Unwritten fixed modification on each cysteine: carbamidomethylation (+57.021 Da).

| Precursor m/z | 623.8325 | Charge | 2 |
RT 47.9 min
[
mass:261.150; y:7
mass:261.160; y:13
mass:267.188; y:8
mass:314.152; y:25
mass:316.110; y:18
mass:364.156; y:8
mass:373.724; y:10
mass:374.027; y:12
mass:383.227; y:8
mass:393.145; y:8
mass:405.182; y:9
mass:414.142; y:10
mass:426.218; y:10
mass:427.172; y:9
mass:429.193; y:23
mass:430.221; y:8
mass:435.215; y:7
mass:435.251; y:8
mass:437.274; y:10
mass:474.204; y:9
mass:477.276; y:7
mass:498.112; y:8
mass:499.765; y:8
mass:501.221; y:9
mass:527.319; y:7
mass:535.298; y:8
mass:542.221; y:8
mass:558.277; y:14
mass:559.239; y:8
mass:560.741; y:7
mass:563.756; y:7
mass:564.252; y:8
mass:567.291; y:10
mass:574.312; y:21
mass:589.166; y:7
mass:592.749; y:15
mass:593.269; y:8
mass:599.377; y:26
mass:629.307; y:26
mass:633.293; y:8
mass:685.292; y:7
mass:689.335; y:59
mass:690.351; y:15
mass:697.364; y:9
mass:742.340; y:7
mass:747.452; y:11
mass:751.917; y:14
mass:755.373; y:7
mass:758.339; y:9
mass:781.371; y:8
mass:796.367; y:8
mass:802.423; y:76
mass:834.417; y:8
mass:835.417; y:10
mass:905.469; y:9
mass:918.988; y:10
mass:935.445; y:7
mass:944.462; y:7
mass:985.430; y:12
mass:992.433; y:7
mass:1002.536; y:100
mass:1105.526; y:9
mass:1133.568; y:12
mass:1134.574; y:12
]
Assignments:
y2 +NK	261.150
y5 +EAI	574.312
y6 +D	689.335
y7 +L	802.423
y9 +SI	1002.536
y10 +M	1133.568
y10²⁺	567.291
b3-H2O	314.152
internal DEA	316.110
internal LDEA	429.193
y10 13C	1134.574
Interpretation: IMSILDEAINK - 99%
PTMs: none
Chemical formula: C54H95N13O18S
Intensity explained: 42%
Stretches of unproven order: S3-I4, E7-I9, N10-K11

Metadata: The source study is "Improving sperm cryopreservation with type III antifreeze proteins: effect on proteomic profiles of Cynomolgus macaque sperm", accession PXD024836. Recorded for this sample: organism: Macaca fascicularis; material: sperm. The digesting enzyme was trypsin. Instrument: timsTOF Pro.